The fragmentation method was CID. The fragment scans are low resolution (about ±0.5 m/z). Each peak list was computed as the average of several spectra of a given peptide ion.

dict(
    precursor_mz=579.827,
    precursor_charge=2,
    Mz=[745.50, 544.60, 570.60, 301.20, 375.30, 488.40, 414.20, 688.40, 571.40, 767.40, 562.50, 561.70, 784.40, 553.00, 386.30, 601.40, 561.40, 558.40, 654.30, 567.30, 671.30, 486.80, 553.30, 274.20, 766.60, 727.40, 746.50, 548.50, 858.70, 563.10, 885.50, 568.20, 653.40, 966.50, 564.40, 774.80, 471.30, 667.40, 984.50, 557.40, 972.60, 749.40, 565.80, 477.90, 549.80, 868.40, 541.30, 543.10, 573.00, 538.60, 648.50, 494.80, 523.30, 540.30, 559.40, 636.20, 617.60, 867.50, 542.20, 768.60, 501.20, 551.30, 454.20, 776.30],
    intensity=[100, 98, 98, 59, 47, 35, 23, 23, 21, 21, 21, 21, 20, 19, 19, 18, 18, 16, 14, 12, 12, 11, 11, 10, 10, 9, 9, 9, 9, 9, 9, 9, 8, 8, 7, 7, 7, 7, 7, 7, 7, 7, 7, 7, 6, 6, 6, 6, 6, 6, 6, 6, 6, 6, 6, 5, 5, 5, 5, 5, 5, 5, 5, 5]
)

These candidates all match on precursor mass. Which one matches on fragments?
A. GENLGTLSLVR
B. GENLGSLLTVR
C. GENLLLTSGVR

Which one? B, GENLGSLLTVR.

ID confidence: near certain
Labelled peaks:
| m/z | ion |
|---|---|
| 274.20 | y2 |
| 375.30 | y3 |
| 488.40 | y4 |
| 601.40 | y5 |
| 688.40 | y6 |
| 745.50 | y7 |
| 858.70 | y8 |
| 972.60 | y9 |
| 486.80 | y9 2+ |
| 551.30 | y10 2+ |
| 414.20 | b4 |
| 558.40 | b6 |
| 671.30 | b7 |
| 784.40 | b8 |
| 885.50 | b9 |
| 984.50 | b10 |
| 454.20 | b5-NH3 |
| 540.30 | b6-H2O |
| 541.30 | b6-NH3 |
| 653.40 | b7-H2O |
| 654.30 | b7-NH3 |
| 767.40 | b8-NH3 |
| 867.50 | b9-H2O |
| 868.40 | b9-NH3 |
| 966.50 | b10-H2O |
| 386.30 | a4 |
| 301.20 | b3 or y5 2+ |
| 570.60 | precursor-H2O 2+ |
| 559.40 | b6 isotope |
| 746.50 | y7 isotope |
| 768.60 | b8-NH3 isotope |